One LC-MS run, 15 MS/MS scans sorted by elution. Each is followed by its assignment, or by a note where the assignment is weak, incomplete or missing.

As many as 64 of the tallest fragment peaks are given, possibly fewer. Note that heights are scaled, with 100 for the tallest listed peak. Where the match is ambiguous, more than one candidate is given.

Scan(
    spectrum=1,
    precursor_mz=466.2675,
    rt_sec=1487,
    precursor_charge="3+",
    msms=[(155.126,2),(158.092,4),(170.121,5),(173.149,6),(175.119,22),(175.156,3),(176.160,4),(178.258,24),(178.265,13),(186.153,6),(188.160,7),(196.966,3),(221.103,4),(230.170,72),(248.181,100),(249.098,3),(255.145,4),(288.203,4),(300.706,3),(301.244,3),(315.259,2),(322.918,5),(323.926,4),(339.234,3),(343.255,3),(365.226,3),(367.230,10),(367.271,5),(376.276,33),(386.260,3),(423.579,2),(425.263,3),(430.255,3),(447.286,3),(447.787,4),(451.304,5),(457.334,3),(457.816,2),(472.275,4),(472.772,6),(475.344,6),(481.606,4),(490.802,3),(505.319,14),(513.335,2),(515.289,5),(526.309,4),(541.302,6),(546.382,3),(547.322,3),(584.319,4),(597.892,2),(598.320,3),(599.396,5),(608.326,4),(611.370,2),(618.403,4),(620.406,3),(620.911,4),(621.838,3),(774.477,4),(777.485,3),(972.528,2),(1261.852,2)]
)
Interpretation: (tmt)-LREENTHLR, fairly confident
Matched peaks:
230.170	intact tag
175.119	y1
158.092	y1-17
255.145	y4-17^2
526.309	y4
288.203	y2
425.263	y3
343.255	b1
611.370	b3-17
972.528	b6
315.259	a1

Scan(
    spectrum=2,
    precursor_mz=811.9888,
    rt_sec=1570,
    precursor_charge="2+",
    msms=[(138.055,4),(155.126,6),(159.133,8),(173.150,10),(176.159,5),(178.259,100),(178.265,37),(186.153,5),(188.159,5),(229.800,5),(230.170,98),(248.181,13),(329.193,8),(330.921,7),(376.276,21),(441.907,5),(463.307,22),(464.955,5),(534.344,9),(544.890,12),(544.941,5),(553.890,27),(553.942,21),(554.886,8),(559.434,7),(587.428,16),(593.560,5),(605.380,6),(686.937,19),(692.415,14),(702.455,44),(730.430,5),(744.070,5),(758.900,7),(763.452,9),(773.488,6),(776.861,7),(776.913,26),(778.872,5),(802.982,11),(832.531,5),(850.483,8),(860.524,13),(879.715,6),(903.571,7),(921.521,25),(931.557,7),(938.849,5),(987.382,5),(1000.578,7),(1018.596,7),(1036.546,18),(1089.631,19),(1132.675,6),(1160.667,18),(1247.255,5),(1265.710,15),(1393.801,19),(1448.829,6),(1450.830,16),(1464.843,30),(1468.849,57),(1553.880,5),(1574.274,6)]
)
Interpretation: (tmt)-K(tmt)DASASAASK(tmt), confident
Matched peaks:
230.170	intact tag
702.455	b2
921.521	y8
463.307	y2
376.276	y1
1089.631	b7
1036.546	y9
1160.667	b8
587.428	b1
692.415	y5
860.524	b4
802.982	precursor-18^2
763.452	y6
534.344	y3
850.483	y7
903.571	a5
1000.578	b6-18
559.434	a1
1018.596	b6
931.557	b5
1132.675	a8
605.380	y4
773.488	b3
832.531	a4

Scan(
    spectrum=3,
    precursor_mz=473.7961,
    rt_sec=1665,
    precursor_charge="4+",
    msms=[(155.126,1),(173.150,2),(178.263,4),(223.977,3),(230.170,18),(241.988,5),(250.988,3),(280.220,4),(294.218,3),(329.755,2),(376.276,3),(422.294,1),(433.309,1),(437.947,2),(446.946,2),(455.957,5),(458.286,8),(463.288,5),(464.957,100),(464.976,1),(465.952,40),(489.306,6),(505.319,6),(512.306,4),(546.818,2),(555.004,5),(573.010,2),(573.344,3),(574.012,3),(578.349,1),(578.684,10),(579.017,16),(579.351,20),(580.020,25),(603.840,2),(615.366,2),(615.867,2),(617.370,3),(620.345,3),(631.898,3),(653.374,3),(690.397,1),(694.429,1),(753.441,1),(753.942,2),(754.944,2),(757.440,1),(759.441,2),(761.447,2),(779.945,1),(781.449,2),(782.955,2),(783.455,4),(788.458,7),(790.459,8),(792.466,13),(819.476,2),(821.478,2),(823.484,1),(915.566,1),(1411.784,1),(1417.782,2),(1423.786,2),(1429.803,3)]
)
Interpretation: (tmt)-K(tmt)VNDK(tmt)DEK(tmt), fairly confident
Matched peaks:
230.170	intact tag
458.286	b4^2
505.319	y2
489.306	y4^2
463.288	b6^3
376.276	y1
620.345	y3
294.218	b1^2
653.374	y7^2
603.840	y6^2
546.818	y5^2
915.566	b4
694.429	b6^2

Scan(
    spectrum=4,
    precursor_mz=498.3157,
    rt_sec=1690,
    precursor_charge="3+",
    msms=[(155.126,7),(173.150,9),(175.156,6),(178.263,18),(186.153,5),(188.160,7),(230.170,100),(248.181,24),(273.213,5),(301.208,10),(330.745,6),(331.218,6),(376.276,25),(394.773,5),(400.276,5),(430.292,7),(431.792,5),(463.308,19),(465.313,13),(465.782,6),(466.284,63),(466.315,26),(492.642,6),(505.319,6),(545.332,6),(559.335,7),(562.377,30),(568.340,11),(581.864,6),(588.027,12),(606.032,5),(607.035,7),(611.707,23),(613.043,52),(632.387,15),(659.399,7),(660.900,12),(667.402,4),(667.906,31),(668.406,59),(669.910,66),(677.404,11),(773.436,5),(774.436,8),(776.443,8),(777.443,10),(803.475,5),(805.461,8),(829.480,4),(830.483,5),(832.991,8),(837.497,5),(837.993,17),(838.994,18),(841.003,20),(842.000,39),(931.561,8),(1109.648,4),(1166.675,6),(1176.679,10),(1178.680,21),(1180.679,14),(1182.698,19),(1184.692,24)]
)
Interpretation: (tmt)-TK(tmt)QDVSK(tmt), fairly confident
Matched peaks:
230.170	intact tag
466.284	b4^2
562.377	y3
376.276	y1
463.308	y2
677.404	y4
805.461	y5
931.561	b4
559.335	b6^2
659.399	y4-18
492.642	precursor-17^3
581.864	y6^2
331.218	b1

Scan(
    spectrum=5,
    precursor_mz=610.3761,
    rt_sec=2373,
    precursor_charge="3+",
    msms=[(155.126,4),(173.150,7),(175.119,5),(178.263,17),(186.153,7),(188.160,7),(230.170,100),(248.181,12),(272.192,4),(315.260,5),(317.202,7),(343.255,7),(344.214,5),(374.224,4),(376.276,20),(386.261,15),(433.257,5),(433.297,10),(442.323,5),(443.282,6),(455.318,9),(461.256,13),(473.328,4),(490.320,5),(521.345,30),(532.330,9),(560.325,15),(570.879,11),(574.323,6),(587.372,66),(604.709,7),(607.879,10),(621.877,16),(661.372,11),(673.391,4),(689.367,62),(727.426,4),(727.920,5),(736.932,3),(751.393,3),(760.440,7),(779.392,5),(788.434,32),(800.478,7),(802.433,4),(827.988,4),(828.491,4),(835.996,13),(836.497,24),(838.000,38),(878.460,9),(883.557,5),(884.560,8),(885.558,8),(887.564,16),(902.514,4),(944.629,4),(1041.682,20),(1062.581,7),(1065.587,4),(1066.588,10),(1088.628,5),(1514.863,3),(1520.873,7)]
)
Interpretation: (tmt)-SGSVEVPK(tmt)PNK(tmt), confident
Matched peaks:
230.170	intact tag
587.372	y3
689.367	b5
788.434	b6
521.345	y5^2
1041.682	y5
376.276	y1
621.877	b8^2
560.325	b4
461.256	b3
570.879	y6^2
661.372	a5
455.318	internal PK(tmt)
532.330	a4
760.440	a6
317.202	b1
433.257	a3
490.320	y2
727.426	b10^2
944.629	y4
374.224	b2

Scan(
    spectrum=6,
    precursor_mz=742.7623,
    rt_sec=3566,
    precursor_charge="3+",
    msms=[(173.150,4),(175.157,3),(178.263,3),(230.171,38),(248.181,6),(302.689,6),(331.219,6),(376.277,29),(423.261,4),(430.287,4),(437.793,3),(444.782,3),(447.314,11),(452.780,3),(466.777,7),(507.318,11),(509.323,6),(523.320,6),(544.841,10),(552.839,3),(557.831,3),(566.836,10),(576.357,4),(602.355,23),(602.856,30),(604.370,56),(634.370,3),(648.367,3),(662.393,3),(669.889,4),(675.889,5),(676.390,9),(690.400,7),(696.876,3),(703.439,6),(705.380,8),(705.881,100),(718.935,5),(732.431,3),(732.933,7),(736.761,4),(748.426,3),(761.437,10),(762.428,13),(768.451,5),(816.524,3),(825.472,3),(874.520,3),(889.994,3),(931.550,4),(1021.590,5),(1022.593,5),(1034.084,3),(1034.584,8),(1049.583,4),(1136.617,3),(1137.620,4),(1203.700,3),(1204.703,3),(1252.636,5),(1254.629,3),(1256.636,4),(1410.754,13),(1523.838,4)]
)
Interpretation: (tmt)-EK(tmt)ESLSYDLVPMK(tmt), confident
Matched peaks:
705.881	b8^2
604.370	y3
230.171	intact tag
376.277	y1
1410.754	b8
762.428	b9^2
507.318	y2
566.836	b6^2
466.777	b4^2
703.439	y4
523.320	b5^2
331.219	a1
302.689	y3^2
423.261	b3^2
1523.838	b9
931.550	y6
736.761	precursor-18^3
696.876	b8-18^2
648.367	b7^2
816.524	y5
557.831	b6-18^2

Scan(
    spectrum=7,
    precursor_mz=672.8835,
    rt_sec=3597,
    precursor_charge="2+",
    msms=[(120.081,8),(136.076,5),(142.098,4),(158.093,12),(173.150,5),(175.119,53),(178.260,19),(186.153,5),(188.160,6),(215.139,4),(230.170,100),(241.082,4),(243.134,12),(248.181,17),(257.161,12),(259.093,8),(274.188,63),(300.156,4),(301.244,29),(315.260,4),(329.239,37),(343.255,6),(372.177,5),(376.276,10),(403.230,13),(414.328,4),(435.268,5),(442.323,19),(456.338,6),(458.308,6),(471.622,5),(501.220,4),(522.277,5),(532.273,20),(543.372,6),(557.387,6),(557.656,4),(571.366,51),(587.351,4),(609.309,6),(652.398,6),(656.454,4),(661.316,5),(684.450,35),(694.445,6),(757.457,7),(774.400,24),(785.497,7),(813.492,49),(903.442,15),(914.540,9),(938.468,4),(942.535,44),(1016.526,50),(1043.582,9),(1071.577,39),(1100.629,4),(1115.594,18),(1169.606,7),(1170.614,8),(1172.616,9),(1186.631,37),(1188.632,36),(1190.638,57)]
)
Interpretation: (tmt)-VLELEEEVR, confident
Matched peaks:
230.170	intact tag
274.188	y2
175.119	y1
571.366	b3
1016.526	y8
813.492	b5
942.535	b6
1071.577	b7
329.239	b1
684.450	b4
301.244	a1
774.400	y6
532.273	y4
442.323	b2
903.442	y7
403.230	y3
257.161	y2-17
158.093	y1-17
243.134	internal LE
1043.582	a7
914.540	a6
259.093	internal EE
785.497	a5
543.372	a3
661.316	y5
372.177	internal ELE
241.082	internal EE-18
501.220	internal ELEE
656.454	a4
215.139	internal LE-28
414.328	a2

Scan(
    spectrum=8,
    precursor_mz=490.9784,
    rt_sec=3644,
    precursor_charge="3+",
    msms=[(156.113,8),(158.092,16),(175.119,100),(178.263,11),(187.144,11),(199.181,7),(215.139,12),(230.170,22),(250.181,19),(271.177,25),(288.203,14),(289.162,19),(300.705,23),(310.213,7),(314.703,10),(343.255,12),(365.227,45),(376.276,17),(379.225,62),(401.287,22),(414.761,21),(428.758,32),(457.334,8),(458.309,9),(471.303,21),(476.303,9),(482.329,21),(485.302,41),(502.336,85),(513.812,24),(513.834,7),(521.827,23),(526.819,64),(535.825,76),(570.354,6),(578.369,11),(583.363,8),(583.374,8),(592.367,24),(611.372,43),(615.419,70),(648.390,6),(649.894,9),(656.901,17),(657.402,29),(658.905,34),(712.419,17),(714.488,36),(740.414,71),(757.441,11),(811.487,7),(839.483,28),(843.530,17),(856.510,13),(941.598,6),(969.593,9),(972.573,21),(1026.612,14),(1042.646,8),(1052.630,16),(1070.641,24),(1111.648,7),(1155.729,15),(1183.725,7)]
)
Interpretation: (tmt)-LREEVITLIR, confident
Matched peaks:
175.119	y1
502.336	y4
535.825	b7^2
740.414	b4-17
615.419	y5
526.819	b7-18^2
379.225	b4^2
611.372	b3-17
485.302	b6^2
714.488	y6
428.758	b5^2
839.483	b5-17
271.177	y2-17
592.367	b8^2
1070.641	b7
401.287	y3
230.170	intact tag
972.573	y8
482.329	b2-17
250.181	b2^2
843.530	y7
1052.630	b7-18
158.092	y1-17
1155.729	a8
288.203	y2
856.510	b5
215.139	internal IT
343.255	b1
757.441	b4
187.144	internal IT-28
314.703	b3^2
969.593	b6
583.363	b8-18^2
1042.646	a7
1111.648	y9-17
1183.725	b8
941.598	a6

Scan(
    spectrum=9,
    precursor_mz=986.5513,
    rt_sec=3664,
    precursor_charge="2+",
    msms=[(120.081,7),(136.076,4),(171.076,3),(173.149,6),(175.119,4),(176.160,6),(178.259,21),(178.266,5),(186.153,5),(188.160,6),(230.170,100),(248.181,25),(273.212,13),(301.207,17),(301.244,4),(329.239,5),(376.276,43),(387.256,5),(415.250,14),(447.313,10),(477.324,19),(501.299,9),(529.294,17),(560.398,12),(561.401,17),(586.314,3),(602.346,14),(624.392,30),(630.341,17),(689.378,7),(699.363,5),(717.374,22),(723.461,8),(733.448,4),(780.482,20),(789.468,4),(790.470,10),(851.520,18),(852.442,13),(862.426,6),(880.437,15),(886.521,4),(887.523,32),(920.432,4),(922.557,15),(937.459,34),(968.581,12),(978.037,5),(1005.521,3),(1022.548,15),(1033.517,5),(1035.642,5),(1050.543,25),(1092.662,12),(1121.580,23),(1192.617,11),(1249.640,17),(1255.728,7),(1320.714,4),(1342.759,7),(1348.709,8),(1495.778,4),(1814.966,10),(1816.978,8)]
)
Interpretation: (tmt)-ANNTSYGLAAGVFTK(tmt), confident
Matched peaks:
230.170	intact tag
376.276	y1
937.459	b7
624.392	y3
1050.543	b8
1121.580	b9
717.374	b5
780.482	y5
477.324	y2
851.520	y6
529.294	b3
1249.640	b11
630.341	b4
301.207	b1
922.557	y7
880.437	b6
1022.548	a8
415.250	b2
602.346	a4
852.442	a6
273.212	a1
1092.662	y9
1192.617	b10
501.299	a3
1348.709	b12
723.461	y4
689.378	a5
1255.728	y10
1342.759	y11
120.081	imm. F
862.426	b6-18
699.363	b5-18
978.037	precursor-17^2
1035.642	y8
387.256	a2
1033.517	b8-17
136.076	imm. Y
1320.714	a12
920.432	b7-17
1495.778	b13

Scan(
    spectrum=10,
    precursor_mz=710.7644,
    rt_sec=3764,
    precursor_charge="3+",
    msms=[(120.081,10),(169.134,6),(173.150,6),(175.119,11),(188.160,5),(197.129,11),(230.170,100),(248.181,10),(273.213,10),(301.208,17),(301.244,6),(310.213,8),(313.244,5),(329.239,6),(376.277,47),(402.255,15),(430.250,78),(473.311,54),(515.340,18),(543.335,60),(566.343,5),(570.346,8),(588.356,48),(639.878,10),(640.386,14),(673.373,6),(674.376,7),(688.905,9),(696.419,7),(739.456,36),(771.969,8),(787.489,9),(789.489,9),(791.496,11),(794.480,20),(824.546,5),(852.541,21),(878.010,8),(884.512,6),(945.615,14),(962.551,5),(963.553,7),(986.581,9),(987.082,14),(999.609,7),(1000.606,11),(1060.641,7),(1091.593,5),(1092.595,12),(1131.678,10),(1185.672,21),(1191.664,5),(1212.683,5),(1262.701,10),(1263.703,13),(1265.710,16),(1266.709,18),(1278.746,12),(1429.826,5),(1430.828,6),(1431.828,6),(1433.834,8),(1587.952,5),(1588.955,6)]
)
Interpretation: (tmt)-AELPVIFADK(tmt)PDK(tmt), confident
Matched peaks:
230.170	intact tag
430.250	b2
543.335	b3
473.311	y4^2
588.356	y3
376.277	y1
739.456	b5
852.541	b6
1185.672	b9
794.480	y10^2
515.340	a3
301.208	b1
402.255	a2
640.386	b4
945.615	y4
1278.746	y7
197.129	internal PV
120.081	imm. F
273.213	a1
1131.678	y6
639.878	y7^2
570.346	y3-18
310.213	internal LPV
771.969	b10^2
878.010	b12^2
999.609	b7
1060.641	y5
696.419	y8^2
1588.955	y10 iso1
169.134	internal PV-28
1587.952	y10
566.343	y6^2
824.546	a6

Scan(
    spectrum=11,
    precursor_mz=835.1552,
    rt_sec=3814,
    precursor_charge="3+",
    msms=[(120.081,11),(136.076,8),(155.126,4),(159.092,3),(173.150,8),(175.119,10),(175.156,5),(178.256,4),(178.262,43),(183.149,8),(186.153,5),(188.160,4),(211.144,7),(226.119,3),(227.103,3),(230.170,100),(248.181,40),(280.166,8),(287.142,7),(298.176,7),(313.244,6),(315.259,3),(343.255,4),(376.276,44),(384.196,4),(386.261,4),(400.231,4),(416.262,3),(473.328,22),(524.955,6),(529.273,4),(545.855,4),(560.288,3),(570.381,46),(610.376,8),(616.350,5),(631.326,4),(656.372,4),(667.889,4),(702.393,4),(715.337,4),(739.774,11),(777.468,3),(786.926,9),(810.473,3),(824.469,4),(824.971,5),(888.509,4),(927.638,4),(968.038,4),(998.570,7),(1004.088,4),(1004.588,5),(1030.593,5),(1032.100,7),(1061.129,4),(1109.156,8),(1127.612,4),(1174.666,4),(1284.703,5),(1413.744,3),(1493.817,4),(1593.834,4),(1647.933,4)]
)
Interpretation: (ac)-MLPLSIK(tmt)DDEYK(tmt)PPK(tmt), confident
Matched peaks:
230.170	intact tag
570.381	y3
376.276	y1
473.328	y2
739.774	y13^3
280.166	internal PLS-18
610.376	y6^2
136.076	imm. Y
1109.156	y13^2
287.142	b2
298.176	internal PLS
1004.588	y11^2 iso1
1284.703	b9
667.889	y7^2
384.196	b3
927.638	y4
545.855	y5^2
1004.088	y11^2
1413.744	b10
777.468	y14^3

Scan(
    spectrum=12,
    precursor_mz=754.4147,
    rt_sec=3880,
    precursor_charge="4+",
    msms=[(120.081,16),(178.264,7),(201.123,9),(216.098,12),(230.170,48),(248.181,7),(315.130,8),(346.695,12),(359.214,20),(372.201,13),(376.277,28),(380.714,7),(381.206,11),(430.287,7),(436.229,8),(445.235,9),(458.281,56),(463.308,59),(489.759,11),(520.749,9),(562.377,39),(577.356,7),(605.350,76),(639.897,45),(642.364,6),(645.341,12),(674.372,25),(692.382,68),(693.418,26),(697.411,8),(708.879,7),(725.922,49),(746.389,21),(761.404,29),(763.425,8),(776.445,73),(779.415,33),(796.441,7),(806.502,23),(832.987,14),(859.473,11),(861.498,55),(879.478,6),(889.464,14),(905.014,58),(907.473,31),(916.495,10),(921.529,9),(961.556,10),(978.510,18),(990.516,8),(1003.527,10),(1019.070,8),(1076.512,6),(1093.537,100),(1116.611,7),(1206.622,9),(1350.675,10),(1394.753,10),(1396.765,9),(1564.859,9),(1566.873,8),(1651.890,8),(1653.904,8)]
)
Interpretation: (tmt)-EVFSSQADLSGITGDK(tmt)DLMVSK(tmt), confident
Matched peaks:
1093.537	b8
605.350	b3
776.445	y10^2
692.382	b4
463.308	y2
905.014	y13^2
458.281	b2
861.498	y12^2
725.922	y9^2
230.170	intact tag
639.897	y7^2
562.377	y3
779.415	b5
907.473	b6
761.404	b5-18
376.277	y1
693.418	y4
674.372	b4-18
806.502	y5
359.214	b1
978.510	b7
120.081	imm. F
832.987	y11^2
889.464	b6-18
216.098	internal SQ
645.341	internal GDK(tmt)D
1350.675	b11
961.556	y14^2
921.529	y6
201.123	internal LS
1206.622	b9
697.411	y8^2
315.130	internal QAD
1019.070	y15^2
430.287	a2
577.356	a3
879.478	a6
1076.512	b8-17

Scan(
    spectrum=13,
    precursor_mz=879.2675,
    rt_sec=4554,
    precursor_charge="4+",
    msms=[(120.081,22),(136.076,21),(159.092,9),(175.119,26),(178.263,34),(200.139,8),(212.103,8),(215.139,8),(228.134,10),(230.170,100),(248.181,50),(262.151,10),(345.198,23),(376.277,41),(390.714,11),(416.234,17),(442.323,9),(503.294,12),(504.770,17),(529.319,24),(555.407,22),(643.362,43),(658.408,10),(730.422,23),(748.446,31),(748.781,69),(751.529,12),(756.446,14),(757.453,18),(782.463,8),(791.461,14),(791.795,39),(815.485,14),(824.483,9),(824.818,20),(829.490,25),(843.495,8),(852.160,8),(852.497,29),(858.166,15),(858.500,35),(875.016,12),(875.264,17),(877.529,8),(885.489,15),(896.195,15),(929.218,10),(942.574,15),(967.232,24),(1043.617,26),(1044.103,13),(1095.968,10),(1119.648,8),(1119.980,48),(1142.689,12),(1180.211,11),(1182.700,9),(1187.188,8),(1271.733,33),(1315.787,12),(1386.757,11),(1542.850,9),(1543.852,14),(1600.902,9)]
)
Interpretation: (tmt)-DALNIETAVK(tmt)TK(tmt)GVDEVTIVNILTNR, confident
Matched peaks:
230.170	intact tag
748.781	b15^3 iso1
643.362	b4
858.500	b18^3 iso1
1271.733	y11
748.446	b15^3
175.119	y1
1043.617	y9
829.490	y7
529.319	b3
345.198	b1
730.422	y6
824.818	b17^3 iso1
757.453	b10^2
875.264	precursor-17^4 iso1
416.234	b2
885.489	b6
942.574	y8
858.166	b18^3
1543.852	y14 iso1
756.446	b5
791.461	b16^3
1142.689	y10
875.016	precursor-17^4
503.294	y4
1386.757	y12
824.483	b17^3
1542.850	y14

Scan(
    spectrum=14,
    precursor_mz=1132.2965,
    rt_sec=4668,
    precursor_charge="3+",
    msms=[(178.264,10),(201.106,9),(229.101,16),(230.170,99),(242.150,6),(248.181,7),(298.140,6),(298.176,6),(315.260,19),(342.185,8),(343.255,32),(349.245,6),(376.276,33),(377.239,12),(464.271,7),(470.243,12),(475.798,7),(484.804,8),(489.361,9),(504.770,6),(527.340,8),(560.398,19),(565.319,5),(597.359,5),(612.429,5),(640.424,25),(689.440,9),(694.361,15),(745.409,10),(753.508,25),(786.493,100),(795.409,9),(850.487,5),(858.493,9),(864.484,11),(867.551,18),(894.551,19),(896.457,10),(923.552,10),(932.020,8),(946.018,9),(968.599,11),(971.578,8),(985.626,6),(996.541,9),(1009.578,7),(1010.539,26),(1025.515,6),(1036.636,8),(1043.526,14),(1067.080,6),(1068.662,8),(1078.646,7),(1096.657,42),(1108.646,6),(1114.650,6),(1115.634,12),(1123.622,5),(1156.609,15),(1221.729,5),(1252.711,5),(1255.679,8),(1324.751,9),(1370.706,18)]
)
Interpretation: (tmt)-IPSLLNTQPMLQLEYTATDLHPEALK(tmt), confident
Matched peaks:
786.493	y5
230.170	intact tag
1096.657	b8
376.276	y1
343.255	b1
753.508	b5
640.424	b4
315.260	a1
560.398	y3
867.551	b6
229.101	internal PM
470.243	internal QPML
968.599	b7
923.552	y6
489.361	y2
1324.751	b10
689.440	y4
201.106	internal PM-28
1036.636	y7
342.185	internal PML
527.340	b3
1068.662	a8
1078.646	b8-18
242.150	internal LQ
298.176	internal PSL
298.140	internal PEA
1252.711	y9
612.429	a4

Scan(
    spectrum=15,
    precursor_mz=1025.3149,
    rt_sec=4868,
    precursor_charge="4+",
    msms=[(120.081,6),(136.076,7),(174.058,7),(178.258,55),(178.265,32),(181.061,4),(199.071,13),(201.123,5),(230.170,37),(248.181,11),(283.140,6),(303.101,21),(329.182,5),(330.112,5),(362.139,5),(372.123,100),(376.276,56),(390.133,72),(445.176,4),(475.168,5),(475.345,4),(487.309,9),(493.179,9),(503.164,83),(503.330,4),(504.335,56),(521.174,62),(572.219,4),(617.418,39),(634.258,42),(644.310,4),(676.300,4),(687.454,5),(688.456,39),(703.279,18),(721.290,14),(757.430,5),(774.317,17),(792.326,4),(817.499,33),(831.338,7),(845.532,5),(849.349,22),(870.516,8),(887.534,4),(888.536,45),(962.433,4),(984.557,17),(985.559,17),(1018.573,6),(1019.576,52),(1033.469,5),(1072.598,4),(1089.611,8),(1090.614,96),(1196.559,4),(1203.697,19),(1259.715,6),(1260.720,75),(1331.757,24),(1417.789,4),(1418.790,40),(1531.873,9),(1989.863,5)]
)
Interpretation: (tmt)-LVEGEINPGQTC(cam)LIIEDVVTSGASVLETVEVLQK(tmt), tentative
Matched peaks:
376.276	y1
504.335	y2
617.418	y3
230.170	intact tag
985.559	b7 iso1
984.557	b7
487.309	y2-17
870.516	b6
757.430	b5
845.532	y5

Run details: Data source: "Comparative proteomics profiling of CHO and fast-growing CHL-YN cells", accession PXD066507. Sampled organism(s): Cricetulus griseus. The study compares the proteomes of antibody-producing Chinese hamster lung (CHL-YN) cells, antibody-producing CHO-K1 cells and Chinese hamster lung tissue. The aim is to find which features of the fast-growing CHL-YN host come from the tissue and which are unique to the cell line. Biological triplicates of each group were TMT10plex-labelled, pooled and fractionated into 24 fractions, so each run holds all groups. RIPA lysis, DTT/iodoacetamide, SP3 cleanup, on-bead trypsin digestion, TMT10plex labelling, pooling, basic reversed-phase fractionation into 24 fractions; nanoLC C18 90 min gradient, Orbitrap Fusion Lumos, data-dependent top-15 HCD MS2. Recorded for this sample: tmt channels: CHO-K1-IgG cells, CHL-YN-IgG cells, lung tissue (triplicates); fraction: 12. The proteins were cleaved with trypsin. Instrument used: Orbitrap Fusion Lumos. Fragmentation used: HCD.